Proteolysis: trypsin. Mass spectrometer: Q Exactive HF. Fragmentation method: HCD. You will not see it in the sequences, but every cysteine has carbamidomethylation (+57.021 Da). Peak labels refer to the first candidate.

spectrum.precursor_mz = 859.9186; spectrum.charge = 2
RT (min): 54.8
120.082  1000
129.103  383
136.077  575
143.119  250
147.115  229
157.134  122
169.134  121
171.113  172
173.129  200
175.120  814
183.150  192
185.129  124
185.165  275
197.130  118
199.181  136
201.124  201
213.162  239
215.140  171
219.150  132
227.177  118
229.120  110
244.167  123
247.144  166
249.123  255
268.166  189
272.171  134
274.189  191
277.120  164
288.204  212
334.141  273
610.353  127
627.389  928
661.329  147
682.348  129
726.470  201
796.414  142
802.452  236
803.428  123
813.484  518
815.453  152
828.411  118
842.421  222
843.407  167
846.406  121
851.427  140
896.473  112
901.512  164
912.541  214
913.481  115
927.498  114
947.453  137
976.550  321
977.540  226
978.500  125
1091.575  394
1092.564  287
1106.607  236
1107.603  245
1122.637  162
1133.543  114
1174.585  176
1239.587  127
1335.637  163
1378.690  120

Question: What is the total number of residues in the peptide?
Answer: Length: 14 residues.

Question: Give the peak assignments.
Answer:
175.120 → y1
288.204 → y2
627.389 → y5
813.484 → y7
976.550 → y8
1091.575 → y9
277.120 → b2
334.141 → b3
610.353 → y5-NH3
249.123 → a2
120.082 → imm F
136.077 → imm Y

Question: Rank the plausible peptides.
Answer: FEGFM(+15.99)DYSVPEILR (0.99)

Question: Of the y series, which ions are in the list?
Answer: y1, y2, y5, y7, y8 and y9.

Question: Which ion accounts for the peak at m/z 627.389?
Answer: Assignment for m/z 627.389: y5, i.e. the last 5 residues (PEILR), charge 1+.